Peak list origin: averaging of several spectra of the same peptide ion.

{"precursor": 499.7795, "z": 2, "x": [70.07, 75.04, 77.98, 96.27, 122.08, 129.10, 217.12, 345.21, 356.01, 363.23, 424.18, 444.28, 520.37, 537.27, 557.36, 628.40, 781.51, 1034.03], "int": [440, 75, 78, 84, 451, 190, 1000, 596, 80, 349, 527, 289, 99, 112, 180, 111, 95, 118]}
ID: ESGPALVKPT 0.99
Modified residues: none | Share of listed intensity explained: 74% | Cleavages seen: 6 of 9
Fragment matches: 217.12: y2, 345.21: y3, 424.18: b5-H2O, 70.07: immonium P, 363.23: y7 2+, 444.28: y4, 557.36: y5, 537.27: b6-H2O, 628.40: y6

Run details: Fragmentation used: HCD.